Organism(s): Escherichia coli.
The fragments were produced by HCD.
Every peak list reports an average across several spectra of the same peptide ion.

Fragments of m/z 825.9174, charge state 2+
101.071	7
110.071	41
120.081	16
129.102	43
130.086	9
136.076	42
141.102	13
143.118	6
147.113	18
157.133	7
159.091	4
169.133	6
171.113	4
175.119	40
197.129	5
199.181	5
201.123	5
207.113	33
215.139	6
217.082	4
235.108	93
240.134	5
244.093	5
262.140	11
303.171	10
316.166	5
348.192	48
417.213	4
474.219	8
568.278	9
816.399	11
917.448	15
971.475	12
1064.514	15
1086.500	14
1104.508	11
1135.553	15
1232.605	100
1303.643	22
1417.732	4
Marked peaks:
147.11	y1 +K
262.14	y2 +D
474.22	y4 +PD
816.40	y6 +WR
917.45	y7 +T
1064.51	y8 +F
1135.55	y9 +A
568.28	y9²⁺
1232.61	y10 +P
1303.64	y11 +A
235.11	b2 +YA
348.19	b3 +I
129.10	y1-H2O
130.09	y1-NH3
207.11	a2
240.13	int. APA
316.17	int. PAF
417.21	int. PAFT
120.08	immonium F
136.08	immonium Y
159.09	immonium W
Best candidate: YAIAPAFTWRPDDK
P(correct): 0.70
Lower-ranked matches: YAIAPAFTWRPN[Deamidated]DK (0.20)